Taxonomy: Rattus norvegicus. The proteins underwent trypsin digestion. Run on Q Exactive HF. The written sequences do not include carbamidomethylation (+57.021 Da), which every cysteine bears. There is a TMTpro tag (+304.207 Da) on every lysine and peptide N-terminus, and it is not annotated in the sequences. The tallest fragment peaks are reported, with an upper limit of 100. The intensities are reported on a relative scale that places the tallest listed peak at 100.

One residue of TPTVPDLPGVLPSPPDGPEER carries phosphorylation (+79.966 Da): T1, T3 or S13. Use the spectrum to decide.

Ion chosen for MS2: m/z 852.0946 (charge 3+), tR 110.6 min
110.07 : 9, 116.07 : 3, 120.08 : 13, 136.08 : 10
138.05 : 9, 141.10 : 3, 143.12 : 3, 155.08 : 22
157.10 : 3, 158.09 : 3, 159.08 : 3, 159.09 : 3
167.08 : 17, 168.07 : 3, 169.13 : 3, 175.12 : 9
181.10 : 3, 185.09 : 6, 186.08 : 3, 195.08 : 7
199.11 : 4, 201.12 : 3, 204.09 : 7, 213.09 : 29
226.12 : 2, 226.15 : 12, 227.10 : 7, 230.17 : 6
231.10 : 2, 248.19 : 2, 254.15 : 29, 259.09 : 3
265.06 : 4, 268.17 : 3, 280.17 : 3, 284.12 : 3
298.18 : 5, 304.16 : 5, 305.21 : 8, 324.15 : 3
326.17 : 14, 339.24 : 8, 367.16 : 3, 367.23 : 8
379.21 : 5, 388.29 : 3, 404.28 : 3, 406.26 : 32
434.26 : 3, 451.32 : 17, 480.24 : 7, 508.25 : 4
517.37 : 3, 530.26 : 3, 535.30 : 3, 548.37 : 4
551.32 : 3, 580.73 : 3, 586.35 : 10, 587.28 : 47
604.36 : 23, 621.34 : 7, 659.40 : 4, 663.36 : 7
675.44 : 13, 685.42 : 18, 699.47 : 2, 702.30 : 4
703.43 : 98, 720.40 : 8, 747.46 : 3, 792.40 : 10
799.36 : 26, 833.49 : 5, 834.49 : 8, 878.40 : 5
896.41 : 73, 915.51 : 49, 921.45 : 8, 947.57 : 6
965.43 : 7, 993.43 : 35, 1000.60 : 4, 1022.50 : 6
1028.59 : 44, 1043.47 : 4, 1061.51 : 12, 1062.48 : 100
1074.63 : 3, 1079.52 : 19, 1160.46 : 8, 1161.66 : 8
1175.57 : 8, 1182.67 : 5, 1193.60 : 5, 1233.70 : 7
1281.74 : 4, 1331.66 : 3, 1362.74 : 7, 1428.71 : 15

S13 bears the modification, and the peptide is TPTVPDLPGVLPS(ph)PPDGPEER. The signal assigned to b4 at 703.43, b6 at 915.51 and b7 at 1028.59 is compatible with S13 and not with T3. Placement on S13 fits b4 at 703.43, b6 at 915.51 and b7 at 1028.59; placement on T1 does not.

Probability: 0.99
Ion assignments: int(PG) at 155.08, int(GV) at 157.10, y1-17 at 158.09, y1 at 175.12, int(PT-18) at 181.10, int(PD-28) at 185.09, int(PT) at 199.11, int(TV) at 201.12, int(PD) at 213.09, int(PE) at 227.10, int(EE-28) at 231.10, int(PGV) at 254.15, int(EE) at 259.09, int(PS(ph)) at 265.06, int(LPG) at 268.17, int(PTV-18) at 280.17, int(GPE) at 284.12, int(PTV) at 298.18, y2 at 304.16, whole tag at 305.21, int(PDL) at 326.17, int(PPDG) at 367.16, int(LPGV) at 367.23, b1 at 406.26, int(PDLPG) at 480.24, y4 at 530.26, y10(2+) at 580.73, b3-18 at 586.35, y5 at 587.28, b3 at 604.36, a4 at 675.44, b4-18 at 685.42, y6 at 702.30, b4 at 703.43, y7 at 799.36, y8-18 at 878.40, y8 at 896.41, b6 at 915.51, y9-98 at 965.43, a7 at 1000.60, b7 at 1028.59, y10-98 at 1062.48, y10 at 1160.46, y11-98 at 1175.57, b9 at 1182.67, b10 at 1281.74, y13-98 at 1331.66, y14-98 at 1428.71